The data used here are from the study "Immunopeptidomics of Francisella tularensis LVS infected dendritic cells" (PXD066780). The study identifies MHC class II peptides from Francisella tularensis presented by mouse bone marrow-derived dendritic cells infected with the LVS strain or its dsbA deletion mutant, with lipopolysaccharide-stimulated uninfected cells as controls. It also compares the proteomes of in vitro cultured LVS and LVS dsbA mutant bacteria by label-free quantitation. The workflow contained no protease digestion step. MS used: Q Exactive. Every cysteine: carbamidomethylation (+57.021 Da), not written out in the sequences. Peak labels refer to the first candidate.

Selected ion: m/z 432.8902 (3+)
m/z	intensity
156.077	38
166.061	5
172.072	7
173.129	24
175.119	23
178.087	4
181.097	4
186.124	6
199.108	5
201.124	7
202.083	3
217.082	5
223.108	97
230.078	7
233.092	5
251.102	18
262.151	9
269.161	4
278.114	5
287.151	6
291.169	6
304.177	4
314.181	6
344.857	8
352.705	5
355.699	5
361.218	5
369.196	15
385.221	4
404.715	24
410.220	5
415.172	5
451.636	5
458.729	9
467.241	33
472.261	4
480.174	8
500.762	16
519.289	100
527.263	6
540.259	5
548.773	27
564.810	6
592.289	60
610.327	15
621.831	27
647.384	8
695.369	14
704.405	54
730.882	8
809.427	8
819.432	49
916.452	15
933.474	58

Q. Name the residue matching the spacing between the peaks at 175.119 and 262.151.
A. The match is serine (S): gap 87.032, residue mass 87.032.

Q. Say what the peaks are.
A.
y5+ 519.289
int(SY-CO) 223.108
y11++ 592.289
y9+ 933.474
y7+ 704.405
y8+ 819.432
y9++ 467.241
y10++ 548.773
a2+ 173.129
y1+ 175.119
int(SY) 251.102
y9-NH3+ 916.452
y9-NH3++ 458.729
y2+ 262.151
y6+ 647.384
int(SYND) 480.174
b2+ 201.124
int(ND) 230.078
int(GK) 186.124
y7++ 352.705
y10-NH3++ 540.259
int(YN) 278.114
y8++ 410.220
y3+ 361.218
int(SY-H2O) 233.092
int(ND-CO) 202.083

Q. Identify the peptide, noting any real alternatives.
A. ISYNDGKSAVSR - very strong, 99%

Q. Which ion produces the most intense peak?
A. The peak at m/z 519.289 is assigned to y5+, which represents the last 5 residues (SAVSR), charge 1+.

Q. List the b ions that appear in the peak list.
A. b2.